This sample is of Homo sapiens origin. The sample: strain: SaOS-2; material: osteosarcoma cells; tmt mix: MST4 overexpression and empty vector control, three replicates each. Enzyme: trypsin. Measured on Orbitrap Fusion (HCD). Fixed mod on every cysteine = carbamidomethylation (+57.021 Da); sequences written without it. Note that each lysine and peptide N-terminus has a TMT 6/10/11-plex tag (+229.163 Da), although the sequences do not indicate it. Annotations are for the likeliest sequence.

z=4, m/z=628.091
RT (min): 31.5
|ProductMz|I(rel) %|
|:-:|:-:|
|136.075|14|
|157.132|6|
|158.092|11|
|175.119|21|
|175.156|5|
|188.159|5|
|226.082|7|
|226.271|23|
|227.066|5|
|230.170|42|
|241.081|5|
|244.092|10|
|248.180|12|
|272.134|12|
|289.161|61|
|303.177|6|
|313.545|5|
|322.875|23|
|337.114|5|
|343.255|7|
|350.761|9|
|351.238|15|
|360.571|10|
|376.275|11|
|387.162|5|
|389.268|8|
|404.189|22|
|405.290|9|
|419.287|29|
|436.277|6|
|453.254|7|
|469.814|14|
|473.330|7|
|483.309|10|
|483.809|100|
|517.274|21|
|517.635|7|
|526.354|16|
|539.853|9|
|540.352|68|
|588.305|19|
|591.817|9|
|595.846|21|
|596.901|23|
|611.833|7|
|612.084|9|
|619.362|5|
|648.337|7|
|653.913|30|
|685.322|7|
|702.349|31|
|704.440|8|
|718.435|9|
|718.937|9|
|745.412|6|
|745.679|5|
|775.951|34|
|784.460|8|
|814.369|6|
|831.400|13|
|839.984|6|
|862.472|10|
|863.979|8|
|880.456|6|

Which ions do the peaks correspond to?
175.119 (y1), 289.161 (y2), 404.189 (y3), 517.274 (y4), 588.305 (y5), 702.349 (y6), 831.400 (y7), 343.255 (b1), 350.761 (b2++), 419.287 (b3++), 483.809 (b4++), 322.875 (b4+++), 540.352 (b5++), 360.571 (b5+++), 596.901 (b6++), 653.913 (b7++), 436.277 (b7+++), 718.435 (b8++), 775.951 (b9++), 517.635 (b9+++), 839.984 (b10++), 158.092 (y1-NH3), 272.134 (y2-NH3), 387.162 (y3-NH3), 685.322 (y6-NH3), 814.369 (y7-NH3), 226.082 (internal NE-H2O), 244.092 (internal NE), 230.170 (whole tag), 718.937 (b8++ isotope)

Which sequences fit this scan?
IKHEIINEDQENAIDNR
Assignment confidence: 0.99

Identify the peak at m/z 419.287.
The ion at m/z 419.287 is b3++, corresponding to the first 3 residues (IKH), charge 2+.

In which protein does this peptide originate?
DEP domain-containing protein 1A (DEPDC1, Q5TB30), residues 163 to 179.